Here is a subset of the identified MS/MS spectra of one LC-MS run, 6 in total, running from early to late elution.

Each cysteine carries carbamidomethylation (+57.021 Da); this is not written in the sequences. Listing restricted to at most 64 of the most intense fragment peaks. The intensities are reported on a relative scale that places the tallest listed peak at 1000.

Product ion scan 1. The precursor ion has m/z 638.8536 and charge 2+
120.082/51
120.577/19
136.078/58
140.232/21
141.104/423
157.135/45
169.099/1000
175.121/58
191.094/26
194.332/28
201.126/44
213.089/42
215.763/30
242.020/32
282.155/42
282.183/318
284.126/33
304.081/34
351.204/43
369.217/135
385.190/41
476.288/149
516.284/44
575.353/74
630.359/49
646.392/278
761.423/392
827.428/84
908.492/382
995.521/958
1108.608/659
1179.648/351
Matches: {"PALSFDAVSTLR": 0.99}
Precursor mass error: +8.1 ppm | Backbone bonds with an ion: 9 of 11 | Protein match: Stromelysin-1 (MMP3, P08254)
Peak labels:
120.082/51 [immonium F]
120.577/19 [n/a]
136.078/58 [n/a]
140.232/21 [n/a]
141.104/423 [a2]
157.135/45 [n/a]
169.099/1000 [b2]
175.121/58 [y1]
191.094/26 [n/a]
194.332/28 [n/a]
201.126/44 [internal LS]
213.089/42 [n/a]
215.763/30 [n/a]
242.020/32 [n/a]
282.155/42 [n/a]
282.183/318 [b3]
284.126/33 [n/a]
304.081/34 [n/a]
351.204/43 [b4-H2O]
369.217/135 [b4]
385.190/41 [n/a]
476.288/149 [y4]
516.284/44 [b5]
575.353/74 [y5]
630.359/49 [n/a]
646.392/278 [y6]
761.423/392 [y7]
827.428/84 [n/a]
908.492/382 [y8]
995.521/958 [y9]
1108.608/659 [y10]
1179.648/351 [y11]

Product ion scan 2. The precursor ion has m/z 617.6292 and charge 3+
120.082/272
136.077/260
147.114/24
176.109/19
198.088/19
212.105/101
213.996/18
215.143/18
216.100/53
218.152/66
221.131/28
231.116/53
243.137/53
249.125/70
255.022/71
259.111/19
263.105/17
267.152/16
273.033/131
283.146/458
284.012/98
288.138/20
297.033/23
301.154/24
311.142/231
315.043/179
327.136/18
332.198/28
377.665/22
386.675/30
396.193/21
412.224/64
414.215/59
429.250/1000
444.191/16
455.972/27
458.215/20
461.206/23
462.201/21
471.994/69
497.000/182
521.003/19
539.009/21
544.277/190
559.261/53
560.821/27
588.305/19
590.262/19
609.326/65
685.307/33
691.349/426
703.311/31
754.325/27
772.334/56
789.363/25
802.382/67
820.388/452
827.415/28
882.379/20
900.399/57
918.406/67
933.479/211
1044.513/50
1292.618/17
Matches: {"YFFTGSSQLEFDPNAK": 0.99}
Precursor mass error: +7.3 ppm | Backbone bonds with an ion: 12 of 15 | Protein match: Stromelysin-1 (MMP3, P08254)
Peak labels:
120.082/272 [immonium F]
136.077/260 [immonium Y]
147.114/24 [y1]
176.109/19 [n/a]
198.088/19 [internal SQ-H2O]
212.105/101 [internal PN]
213.996/18 [n/a]
215.143/18 [internal LE-CO]
216.100/53 [internal SQ]
218.152/66 [y2]
221.131/28 [internal FT-CO]
231.116/53 [internal FT-H2O]
243.137/53 [internal LE]
249.125/70 [internal FT]
255.022/71 [n/a]
259.111/19 [n/a]
263.105/17 [internal FD]
267.152/16 [n/a]
273.033/131 [n/a]
283.146/458 [a2]
284.012/98 [n/a]
288.138/20 [n/a]
297.033/23 [n/a]
301.154/24 [n/a]
311.142/231 [b2]
315.043/179 [n/a]
327.136/18 [n/a]
332.198/28 [y3]
377.665/22 [n/a]
386.675/30 [n/a]
396.193/21 [internal FFT]
412.224/64 [y4-NH3]
414.215/59 [n/a]
429.250/1000 [y4]
444.191/16 [n/a]
455.972/27 [n/a]
458.215/20 [b3]
461.206/23 [n/a]
462.201/21 [n/a]
471.994/69 [n/a]
497.000/182 [n/a]
521.003/19 [n/a]
539.009/21 [n/a]
544.277/190 [y5]
559.261/53 [b4]
560.821/27 [n/a]
588.305/19 [n/a]
590.262/19 [n/a]
609.326/65 [n/a]
685.307/33 [b6-H2O]
691.349/426 [y6]
703.311/31 [b6]
754.325/27 [n/a]
772.334/56 [b7-H2O]
789.363/25 [n/a]
802.382/67 [y7-H2O]
820.388/452 [y7]
827.415/28 [n/a]
882.379/20 [n/a]
900.399/57 [b8-H2O]
918.406/67 [b8]
933.479/211 [y8]
1044.513/50 [y9-NH3]
1292.618/17 [y12]

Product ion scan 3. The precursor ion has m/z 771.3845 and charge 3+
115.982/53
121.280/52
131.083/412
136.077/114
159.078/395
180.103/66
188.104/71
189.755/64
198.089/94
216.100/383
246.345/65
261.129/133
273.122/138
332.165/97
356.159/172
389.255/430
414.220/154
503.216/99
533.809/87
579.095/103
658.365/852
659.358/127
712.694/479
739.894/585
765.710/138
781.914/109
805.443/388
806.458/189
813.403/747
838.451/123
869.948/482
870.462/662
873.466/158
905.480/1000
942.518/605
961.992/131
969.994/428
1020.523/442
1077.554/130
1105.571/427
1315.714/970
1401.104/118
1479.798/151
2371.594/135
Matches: {"SANTEALM(ox)YPLYHSLTDLTR": 0.99}
Precursor mass error: +7.0 ppm | Backbone bonds with an ion: 12 of 19 | Protein match: Stromelysin-1 (MMP3, P08254)
Peak labels:
115.982/53 [n/a]
121.280/52 [n/a]
131.083/412 [a2]
136.077/114 [immonium Y]
159.078/395 [b2]
180.103/66 [n/a]
188.104/71 [internal NT-CO]
189.755/64 [n/a]
198.089/94 [internal NT-H2O]
216.100/383 [internal NT]
246.345/65 [n/a]
261.129/133 [internal LM(ox)]
273.122/138 [b3]
332.165/97 [internal ALM(ox)]
356.159/172 [b4-H2O]
389.255/430 [y3]
414.220/154 [internal LYH]
503.216/99 [b5]
533.809/87 [n/a]
579.095/103 [n/a]
658.365/852 [y11^2]
659.358/127 [n/a]
712.694/479 [n/a]
739.894/585 [y12^2]
765.710/138 [prec-NH3^3]
781.914/109 [n/a]
805.443/388 [y7]
806.458/189 [n/a]
813.403/747 [y13^2]
838.451/123 [n/a]
869.948/482 [y14^2]
870.462/662 [n/a]
873.466/158 [n/a]
905.480/1000 [y15^2]
942.518/605 [y8]
961.992/131 [n/a]
969.994/428 [y16^2]
1020.523/442 [y17^2]
1077.554/130 [y18^2]
1105.571/427 [y9]
1315.714/970 [y11]
1401.104/118 [n/a]
1479.798/151 [n/a]
2371.594/135 [n/a]

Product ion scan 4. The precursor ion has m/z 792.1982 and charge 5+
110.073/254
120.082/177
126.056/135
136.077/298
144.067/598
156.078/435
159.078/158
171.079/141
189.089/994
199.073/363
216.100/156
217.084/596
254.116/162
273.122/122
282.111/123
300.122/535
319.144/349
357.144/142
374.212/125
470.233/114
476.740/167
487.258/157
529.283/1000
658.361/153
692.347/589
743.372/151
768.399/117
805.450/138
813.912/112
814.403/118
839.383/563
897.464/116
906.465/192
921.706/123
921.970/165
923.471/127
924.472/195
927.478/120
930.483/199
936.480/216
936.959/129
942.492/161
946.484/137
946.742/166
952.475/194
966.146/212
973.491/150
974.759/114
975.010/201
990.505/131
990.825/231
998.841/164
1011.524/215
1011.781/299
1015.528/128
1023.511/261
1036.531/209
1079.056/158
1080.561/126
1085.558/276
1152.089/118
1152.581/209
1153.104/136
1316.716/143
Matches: {"DTTGTNLFLVAAHEIGHSLGLFHSANTEALM(ox)YPLYH": 0.90}
Precursor mass error: +8.7 ppm | Backbone bonds with an ion: 11 of 35 | Protein match: Stromelysin-1 (MMP3, P08254)
Peak labels:
110.073/254 [immonium H]
120.082/177 [immonium F]
126.056/135 [n/a]
136.077/298 [immonium Y]
144.067/598 [n/a]
156.078/435 [y1]
159.078/158 [internal TG]
171.079/141 [n/a]
189.089/994 [a2]
199.073/363 [b2-H2O]
216.100/156 [internal TN]
217.084/596 [b2]
254.116/162 [n/a]
273.122/122 [internal GTN]
282.111/123 [n/a]
300.122/535 [b3-H2O]
319.144/349 [y2]
357.144/142 [b4-H2O]
374.212/125 [internal YPL]
470.233/114 [n/a]
476.740/167 [y7^2]
487.258/157 [n/a]
529.283/1000 [y4]
658.361/153 [n/a]
692.347/589 [y5]
743.372/151 [n/a]
768.399/117 [n/a]
805.450/138 [n/a]
813.912/112 [n/a]
814.403/118 [n/a]
839.383/563 [y6]
897.464/116 [n/a]
906.465/192 [n/a]
921.706/123 [n/a]
921.970/165 [n/a]
923.471/127 [n/a]
924.472/195 [b18-NH3^2]
927.478/120 [n/a]
930.483/199 [n/a]
936.480/216 [n/a]
936.959/129 [n/a]
942.492/161 [n/a]
946.484/137 [n/a]
946.742/166 [n/a]
952.475/194 [y7]
966.146/212 [n/a]
973.491/150 [n/a]
974.759/114 [n/a]
975.010/201 [n/a]
990.505/131 [n/a]
990.825/231 [n/a]
998.841/164 [y27^3]
1011.524/215 [n/a]
1011.781/299 [n/a]
1015.528/128 [n/a]
1023.511/261 [y8]
1036.531/209 [y28^3]
1079.056/158 [n/a]
1080.561/126 [n/a]
1085.558/276 [y29^3]
1152.089/118 [n/a]
1152.581/209 [n/a]
1153.104/136 [n/a]
1316.716/143 [n/a]

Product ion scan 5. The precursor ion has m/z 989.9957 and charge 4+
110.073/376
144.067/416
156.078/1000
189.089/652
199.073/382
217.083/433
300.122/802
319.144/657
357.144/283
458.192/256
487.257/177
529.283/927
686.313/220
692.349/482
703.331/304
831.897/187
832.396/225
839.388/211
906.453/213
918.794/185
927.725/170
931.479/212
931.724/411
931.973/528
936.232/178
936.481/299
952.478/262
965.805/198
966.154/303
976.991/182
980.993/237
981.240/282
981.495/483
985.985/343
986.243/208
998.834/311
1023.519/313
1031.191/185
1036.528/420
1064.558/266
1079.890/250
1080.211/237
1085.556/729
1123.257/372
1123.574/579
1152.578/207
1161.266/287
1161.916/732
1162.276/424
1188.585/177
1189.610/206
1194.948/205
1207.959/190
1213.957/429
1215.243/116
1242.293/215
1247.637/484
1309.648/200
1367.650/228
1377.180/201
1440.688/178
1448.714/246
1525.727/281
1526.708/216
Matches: {"DTTGTNLFLVAAHEIGHSLGLFHSANTEALM(ox)YPLYH": 0.99}
Precursor mass error: +8.4 ppm | Backbone bonds with an ion: 20 of 35 | Protein match: Stromelysin-1 (MMP3, P08254)
Peak labels:
110.073/376 [immonium H]
144.067/416 [n/a]
156.078/1000 [y1]
189.089/652 [a2]
199.073/382 [b2-H2O]
217.083/433 [b2]
300.122/802 [b3-H2O]
319.144/657 [y2]
357.144/283 [b4-H2O]
458.192/256 [b5-H2O]
487.257/177 [n/a]
529.283/927 [y4]
686.313/220 [b7-NH3]
692.349/482 [y5]
703.331/304 [b7]
831.897/187 [y14^2]
832.396/225 [b8-H2O]
839.388/211 [y6]
906.453/213 [n/a]
918.794/185 [n/a]
927.725/170 [n/a]
931.479/212 [n/a]
931.724/411 [n/a]
931.973/528 [n/a]
936.232/178 [n/a]
936.481/299 [n/a]
952.478/262 [y7]
965.805/198 [y26^3]
966.154/303 [n/a]
976.991/182 [n/a]
980.993/237 [b19-NH3^2]
981.240/282 [n/a]
981.495/483 [b19-NH3^2 isotope]
985.985/343 [n/a]
986.243/208 [n/a]
998.834/311 [y27^3]
1023.519/313 [y8]
1031.191/185 [n/a]
1036.528/420 [y28^3]
1064.558/266 [n/a]
1079.890/250 [n/a]
1080.211/237 [n/a]
1085.556/729 [y29^3]
1123.257/372 [y30^3]
1123.574/579 [n/a]
1152.578/207 [n/a]
1161.266/287 [y31^3]
1161.916/732 [n/a]
1162.276/424 [n/a]
1188.585/177 [n/a]
1189.610/206 [y10-CH4SO]
1194.948/205 [y32^3]
1207.959/190 [n/a]
1213.957/429 [y33^3]
1215.243/116 [n/a]
1242.293/215 [n/a]
1247.637/484 [y34^3]
1309.648/200 [n/a]
1367.650/228 [y11]
1377.180/201 [y24^2]
1440.688/178 [n/a]
1448.714/246 [n/a]
1525.727/281 [y13]
1526.708/216 [n/a]

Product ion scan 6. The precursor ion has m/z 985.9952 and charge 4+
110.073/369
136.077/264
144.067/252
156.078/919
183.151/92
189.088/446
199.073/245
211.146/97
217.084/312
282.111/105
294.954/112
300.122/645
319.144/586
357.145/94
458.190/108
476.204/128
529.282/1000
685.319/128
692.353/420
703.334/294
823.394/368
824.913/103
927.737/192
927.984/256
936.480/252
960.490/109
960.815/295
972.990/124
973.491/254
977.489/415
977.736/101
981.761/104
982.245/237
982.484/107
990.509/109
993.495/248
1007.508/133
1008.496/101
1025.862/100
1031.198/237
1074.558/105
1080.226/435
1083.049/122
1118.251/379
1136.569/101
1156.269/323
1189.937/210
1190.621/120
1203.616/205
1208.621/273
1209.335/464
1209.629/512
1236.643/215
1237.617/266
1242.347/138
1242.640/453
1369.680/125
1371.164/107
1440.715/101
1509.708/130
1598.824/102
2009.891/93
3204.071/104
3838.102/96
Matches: {"DTTGTNLFLVAAHEIGHSLGLFHSANTEALMYPLYH": 0.90}
Precursor mass error: +6.7 ppm | Backbone bonds with an ion: 19 of 35 | Protein match: Stromelysin-1 (MMP3, P08254)
Peak labels:
110.073/369 [immonium H]
136.077/264 [immonium Y]
144.067/252 [n/a]
156.078/919 [y1]
183.151/92 [internal PL-CO]
189.088/446 [a2]
199.073/245 [b2-H2O]
211.146/97 [internal PL]
217.084/312 [b2]
282.111/105 [n/a]
294.954/112 [n/a]
300.122/645 [b3-H2O]
319.144/586 [y2]
357.145/94 [b4-H2O]
458.190/108 [b5-H2O]
476.204/128 [b5]
529.282/1000 [y4]
685.319/128 [b7-H2O]
692.353/420 [y5]
703.334/294 [b7]
823.394/368 [y6]
824.913/103 [n/a]
927.737/192 [n/a]
927.984/256 [n/a]
936.480/252 [y7]
960.490/109 [y26^3]
960.815/295 [n/a]
972.990/124 [n/a]
973.491/254 [y17-H2O^2]
977.489/415 [n/a]
977.736/101 [n/a]
981.761/104 [prec-NH3^4]
982.245/237 [n/a]
982.484/107 [y17^2]
990.509/109 [n/a]
993.495/248 [y27^3]
1007.508/133 [y8]
1008.496/101 [n/a]
1025.862/100 [n/a]
1031.198/237 [y28^3]
1074.558/105 [b21^2]
1080.226/435 [y29^3]
1083.049/122 [n/a]
1118.251/379 [n/a]
1136.569/101 [y9]
1156.269/323 [n/a]
1189.937/210 [n/a]
1190.621/120 [n/a]
1203.616/205 [n/a]
1208.621/273 [y33^3]
1209.335/464 [n/a]
1209.629/512 [n/a]
1236.643/215 [n/a]
1237.617/266 [y10]
1242.347/138 [n/a]
1242.640/453 [n/a]
1369.680/125 [n/a]
1371.164/107 [n/a]
1440.715/101 [n/a]
1509.708/130 [y13]
1598.824/102 [n/a]
2009.891/93 [n/a]
3204.071/104 [n/a]
3838.102/96 [n/a]

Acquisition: This one is from Homo sapiens. Which fragmentation method? HCD.